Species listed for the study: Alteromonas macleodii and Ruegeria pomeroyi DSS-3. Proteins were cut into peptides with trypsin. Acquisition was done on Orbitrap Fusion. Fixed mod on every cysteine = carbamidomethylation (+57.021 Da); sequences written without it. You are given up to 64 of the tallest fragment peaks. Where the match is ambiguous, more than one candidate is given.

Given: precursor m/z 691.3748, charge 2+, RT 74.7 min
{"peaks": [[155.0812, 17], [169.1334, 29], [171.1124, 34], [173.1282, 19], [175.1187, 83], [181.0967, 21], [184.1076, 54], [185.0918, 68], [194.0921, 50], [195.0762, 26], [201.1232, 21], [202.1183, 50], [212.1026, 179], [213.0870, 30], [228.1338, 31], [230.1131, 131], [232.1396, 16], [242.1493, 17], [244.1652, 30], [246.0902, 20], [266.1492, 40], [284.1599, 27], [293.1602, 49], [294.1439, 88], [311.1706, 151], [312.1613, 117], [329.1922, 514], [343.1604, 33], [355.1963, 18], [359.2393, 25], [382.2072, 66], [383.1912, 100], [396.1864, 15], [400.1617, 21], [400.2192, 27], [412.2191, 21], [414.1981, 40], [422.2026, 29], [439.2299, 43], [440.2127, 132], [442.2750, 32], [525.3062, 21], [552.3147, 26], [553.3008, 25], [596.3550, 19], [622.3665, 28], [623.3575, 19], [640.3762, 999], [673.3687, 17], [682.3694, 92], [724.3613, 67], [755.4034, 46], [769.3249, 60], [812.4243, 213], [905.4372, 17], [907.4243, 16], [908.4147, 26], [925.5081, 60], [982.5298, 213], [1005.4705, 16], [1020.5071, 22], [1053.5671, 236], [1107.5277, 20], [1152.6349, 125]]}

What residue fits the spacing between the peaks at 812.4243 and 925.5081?
The difference is 113.0838, which corresponds to leucine or isoleucine (L/I), residue mass 113.0841.

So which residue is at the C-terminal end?
It is arginine (R).

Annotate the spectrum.
| m/z | ion |
|---|---|
| 175.1187 | y1 |
| 232.1396 | y2 |
| 329.1922 | y3 |
| 442.2750 | y4 |
| 640.3762 | y6 |
| 755.4034 | y7 |
| 812.4243 | y8 |
| 925.5081 | y9 |
| 982.5298 | y10 |
| 1152.6349 | y12 |
| 230.1131 | b2 |
| 400.2192 | b4 |
| 622.3665 | y6-H2O |
| 212.1026 | b2-H2O |
| 213.0870 | b2-NH3 |
| 311.1706 | b3-H2O |
| 382.2072 | b4-H2O |
| 383.1912 | b4-NH3 |
| 439.2299 | b5-H2O |
| 440.2127 | b5-NH3 |
| 552.3147 | b6-H2O |
| 553.3008 | b6-NH3 |
| 724.3613 | b8-H2O |
| 202.1183 | a2 |
| 682.3694 | precursor-H2O++ |
| 155.0812 | internal-PG |
| 171.1124 | internal-VA |
| 173.1282 | internal-TV-CO |
| 201.1232 | internal-TV |
| 228.1338 | internal-VAG |
| 242.1493 | internal-AGL |
| 343.1604 | internal-GLGD |

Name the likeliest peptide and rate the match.
* QTVAGLGDPTIPGR, probability 99%

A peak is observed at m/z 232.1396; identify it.
m/z 232.1396 is y2: the last 2 residues (GR), charge 1+.

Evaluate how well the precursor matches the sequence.
Computed m/z 691.3753, giving -0.8 ppm error.

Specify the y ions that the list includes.
y1, y2, y3, y4, y6, y7, y8, y9, y10 and y12.

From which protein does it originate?
Lipoprotein (HW564_13470, A0A850LIV9, Ruegeria pomeroyi), residues 76 to 89; number of other genes with the same peptide: 1.